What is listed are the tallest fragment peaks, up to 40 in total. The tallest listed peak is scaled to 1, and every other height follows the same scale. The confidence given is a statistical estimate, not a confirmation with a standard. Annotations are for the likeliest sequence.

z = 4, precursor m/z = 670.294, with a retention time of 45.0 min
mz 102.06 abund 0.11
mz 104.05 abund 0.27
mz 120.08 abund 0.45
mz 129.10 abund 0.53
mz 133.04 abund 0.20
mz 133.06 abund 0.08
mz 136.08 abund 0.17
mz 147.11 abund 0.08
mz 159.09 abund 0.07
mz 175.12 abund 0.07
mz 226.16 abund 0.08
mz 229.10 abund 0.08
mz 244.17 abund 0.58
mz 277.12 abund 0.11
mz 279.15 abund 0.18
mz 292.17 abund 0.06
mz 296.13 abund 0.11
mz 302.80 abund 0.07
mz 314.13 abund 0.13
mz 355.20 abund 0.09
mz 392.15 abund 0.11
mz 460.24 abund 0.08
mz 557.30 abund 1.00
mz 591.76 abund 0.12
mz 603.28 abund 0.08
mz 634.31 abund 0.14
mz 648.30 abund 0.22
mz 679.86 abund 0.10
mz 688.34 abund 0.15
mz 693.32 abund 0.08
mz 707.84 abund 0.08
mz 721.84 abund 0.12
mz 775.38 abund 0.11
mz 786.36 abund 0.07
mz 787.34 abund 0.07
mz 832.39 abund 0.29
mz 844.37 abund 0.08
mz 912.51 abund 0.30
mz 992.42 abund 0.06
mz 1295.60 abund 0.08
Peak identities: 147.11: y1 +K, 244.17: y2 +P, 460.24: y4 +SE, 557.30: y5 +P, 279.15: y5++, 688.34: y6 +M, 775.38: y7 +S, 832.39: y8 +G, 992.42: y9 +C(+57.02), 292.17: b2 +YK, 693.32: b6, 591.76: b10++, 1295.60: b11 +I, 648.30: b11++, 721.84: b12++ +F, 786.36: b13++ +E, 129.10: y1-H2O, 226.16: y2-H2O, 355.20: y3-H2O, 229.10: int. MP, 277.12: int. FE, 296.13: int. PSE-H2O, 314.13: int. PSE, 392.15: int. FED, 102.06: imm E, 104.05: imm M, 120.08: imm F, 133.04: imm C(cam), 136.08: imm Y
Ranking:
1) YKDSAQKDDMIFEDC(+57.02)GSMPSEPK, 0.99
PTMs: carbamidomethylation on C15
Intensity explained: 83%
Backbone bonds with an ion: 14 of 22
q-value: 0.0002
Protein match: Sodium/potassium-transporting ATPase subunit beta-1 (Atp1b1, P07340)
Residues: 112-134
Neutral mass: 2677.147 Da

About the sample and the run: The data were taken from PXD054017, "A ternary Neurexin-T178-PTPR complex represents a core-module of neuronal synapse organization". Organisms in this study: Mus musculus and Rattus norvegicus. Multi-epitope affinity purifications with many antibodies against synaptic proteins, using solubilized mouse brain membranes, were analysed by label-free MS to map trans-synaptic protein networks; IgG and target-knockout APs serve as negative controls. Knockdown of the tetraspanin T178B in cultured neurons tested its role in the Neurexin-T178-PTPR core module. Enzyme used for proteolysis: trypsin. The experiment used HCD for fragmentation.